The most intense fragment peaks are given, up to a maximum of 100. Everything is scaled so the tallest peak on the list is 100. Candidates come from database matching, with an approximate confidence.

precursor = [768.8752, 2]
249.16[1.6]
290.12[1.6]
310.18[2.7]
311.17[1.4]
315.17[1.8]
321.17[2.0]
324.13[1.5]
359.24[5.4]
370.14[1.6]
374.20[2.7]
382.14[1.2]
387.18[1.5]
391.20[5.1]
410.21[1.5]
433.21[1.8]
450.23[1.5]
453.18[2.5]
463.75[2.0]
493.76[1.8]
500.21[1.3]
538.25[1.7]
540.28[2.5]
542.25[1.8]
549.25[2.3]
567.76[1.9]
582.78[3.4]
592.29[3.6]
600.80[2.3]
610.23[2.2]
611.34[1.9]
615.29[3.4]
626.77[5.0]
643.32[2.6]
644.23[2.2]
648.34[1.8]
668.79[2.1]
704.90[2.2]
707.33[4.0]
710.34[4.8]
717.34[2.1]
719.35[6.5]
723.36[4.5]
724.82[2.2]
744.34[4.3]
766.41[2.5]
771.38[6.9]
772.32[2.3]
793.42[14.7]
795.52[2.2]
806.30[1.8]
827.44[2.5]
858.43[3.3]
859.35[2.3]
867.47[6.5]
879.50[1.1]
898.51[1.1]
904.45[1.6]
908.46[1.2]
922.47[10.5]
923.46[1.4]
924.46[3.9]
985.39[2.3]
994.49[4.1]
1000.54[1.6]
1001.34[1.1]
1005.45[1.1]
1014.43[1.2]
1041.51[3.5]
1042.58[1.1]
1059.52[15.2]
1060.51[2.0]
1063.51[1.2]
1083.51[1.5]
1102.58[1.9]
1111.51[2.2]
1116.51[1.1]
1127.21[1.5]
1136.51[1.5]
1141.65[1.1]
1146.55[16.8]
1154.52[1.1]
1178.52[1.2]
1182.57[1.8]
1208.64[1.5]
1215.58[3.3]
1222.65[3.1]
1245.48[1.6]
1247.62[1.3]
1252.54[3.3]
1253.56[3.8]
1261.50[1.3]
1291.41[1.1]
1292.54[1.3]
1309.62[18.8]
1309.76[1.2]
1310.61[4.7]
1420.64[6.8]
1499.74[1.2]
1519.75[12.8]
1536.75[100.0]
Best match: VQYSHEGTFEAIR [confident]
Modifications: none; Chemical formula: C68H101N19O22; Calculated mass: 1535.7369 Da; Precursor mass error: -0.7 ppm; Intensity explained: 53%; Backbone bonds with an ion: 7 of 12; From protein: Collagen alpha-2(VI) chain (Col6a2, Q02788); Position in protein: 678-690; Termini: one end was not made by the enzyme
Peak assignments: int HEG at 324.13, y3 at 359.24, b3 at 391.20, b5 at 615.29, y12-H2O^2+ at 710.34, y12^2+ at 719.35, b6 at 744.34, y7 at 793.42, y8-H2O at 904.45, y8 at 922.47, y9-H2O at 1041.51, y9 at 1059.52, y10 at 1146.55, b10 at 1178.52, y11 at 1309.62, y12-NH3 at 1420.64, prec at 1536.75

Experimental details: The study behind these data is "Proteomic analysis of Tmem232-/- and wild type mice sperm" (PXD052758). The analysed material came from Mus musculus. Sample details: material: sperm from caudal epididymis; time: 8 weeks old; multiplexed genotypes: Tmem232 knockout and wild type. The digestion used trypsin. Note that the instrument was timsTOF Pro. Peaks come from MaxQuant's processed lists, in which most multiply charged fragments are given as 1+.